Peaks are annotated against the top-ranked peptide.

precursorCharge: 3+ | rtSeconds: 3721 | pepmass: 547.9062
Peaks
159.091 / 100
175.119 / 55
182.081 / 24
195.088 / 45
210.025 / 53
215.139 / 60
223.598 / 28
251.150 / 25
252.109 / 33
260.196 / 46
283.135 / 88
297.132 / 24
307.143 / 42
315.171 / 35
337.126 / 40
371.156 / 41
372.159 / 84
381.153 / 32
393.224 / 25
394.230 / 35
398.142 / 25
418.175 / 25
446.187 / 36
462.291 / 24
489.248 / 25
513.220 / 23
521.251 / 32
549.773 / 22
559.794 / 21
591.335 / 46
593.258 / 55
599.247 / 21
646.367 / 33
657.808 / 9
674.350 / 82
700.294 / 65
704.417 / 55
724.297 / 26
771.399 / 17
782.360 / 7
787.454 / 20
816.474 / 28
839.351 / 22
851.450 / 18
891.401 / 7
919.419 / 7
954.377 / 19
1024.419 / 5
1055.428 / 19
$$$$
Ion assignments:
y1 +Y 182.081
y4 +HLG 489.248
b2 +HN 252.109
b3++ +H 195.088
b4 +G 446.187
b4++ 223.598
b5 +F 593.258
b5++ 297.132
b6 +M 724.297
b8 +WN 1024.419
b3-H2O 371.156
internal NEH 381.153
imm(W) 159.091
Peptide: HNHGFMWNEHLGY (very high, 99%)
Modified residues: none; Molecular formula: C75H96N22O19S; Calculated mass: 1640.6943 Da; Precursor error: +1.5 ppm; Share of listed intensity explained: 28%; Precursor neutral mass: 1640.697 Da; Termini: one end was not made by the enzyme; Order not shown by the fragments: H1-N2, W7-N8, H10-G12

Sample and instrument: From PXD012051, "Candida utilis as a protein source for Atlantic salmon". The sample was obtained from Salmo salar. Proteins were digested with trypsin. Spectra from Q Exactive.